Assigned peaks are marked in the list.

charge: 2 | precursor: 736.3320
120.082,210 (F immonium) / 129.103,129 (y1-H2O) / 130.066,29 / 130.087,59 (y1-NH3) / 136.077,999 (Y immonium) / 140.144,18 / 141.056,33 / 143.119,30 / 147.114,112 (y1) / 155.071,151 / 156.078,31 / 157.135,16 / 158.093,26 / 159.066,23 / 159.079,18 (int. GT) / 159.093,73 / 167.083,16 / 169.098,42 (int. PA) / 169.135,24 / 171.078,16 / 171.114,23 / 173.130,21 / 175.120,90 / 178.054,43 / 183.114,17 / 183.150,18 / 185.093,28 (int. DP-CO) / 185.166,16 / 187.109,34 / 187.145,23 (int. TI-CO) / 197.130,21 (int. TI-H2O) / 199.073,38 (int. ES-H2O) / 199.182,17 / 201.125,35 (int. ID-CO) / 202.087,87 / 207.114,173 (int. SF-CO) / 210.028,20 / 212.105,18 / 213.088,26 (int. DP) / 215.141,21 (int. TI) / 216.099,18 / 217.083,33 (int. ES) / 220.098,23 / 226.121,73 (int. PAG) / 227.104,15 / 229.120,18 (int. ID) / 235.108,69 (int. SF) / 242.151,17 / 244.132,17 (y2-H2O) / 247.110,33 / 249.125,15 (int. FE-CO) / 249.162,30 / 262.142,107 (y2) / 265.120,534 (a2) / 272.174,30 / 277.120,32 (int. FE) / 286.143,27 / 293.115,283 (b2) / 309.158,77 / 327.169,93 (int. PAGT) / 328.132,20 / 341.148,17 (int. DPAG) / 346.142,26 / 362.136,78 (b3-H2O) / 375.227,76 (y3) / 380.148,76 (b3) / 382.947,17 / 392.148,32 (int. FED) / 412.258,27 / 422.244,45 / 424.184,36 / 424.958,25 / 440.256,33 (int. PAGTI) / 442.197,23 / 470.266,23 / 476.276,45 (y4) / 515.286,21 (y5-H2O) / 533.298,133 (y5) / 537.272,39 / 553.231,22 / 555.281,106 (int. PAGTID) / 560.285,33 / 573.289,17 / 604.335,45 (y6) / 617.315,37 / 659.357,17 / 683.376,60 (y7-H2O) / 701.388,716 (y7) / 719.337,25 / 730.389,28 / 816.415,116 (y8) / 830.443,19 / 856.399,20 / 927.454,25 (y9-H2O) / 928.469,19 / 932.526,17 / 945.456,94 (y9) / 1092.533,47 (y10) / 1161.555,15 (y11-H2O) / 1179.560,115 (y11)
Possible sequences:
- YESFEDPAGTIDK 99%
Modifications: none
Precursor error: -1.4 ppm
Share of listed intensity explained: 75%
Bond coverage: 11 of 12
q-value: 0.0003
Protein's organism: Homo sapiens
Residues the ladder does not order: Y1-E2

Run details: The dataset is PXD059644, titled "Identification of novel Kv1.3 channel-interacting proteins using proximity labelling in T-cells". The sample was sourced from Homo sapiens. The sample: strain: Jurkat clone E6-1; material: cells; medium: RPMI-1640 with 10% FBS. Protein digestion was performed with trypsin. The instrument in this experiment was Q Exactive. Note that fragments of known charge are reported as if singly charged.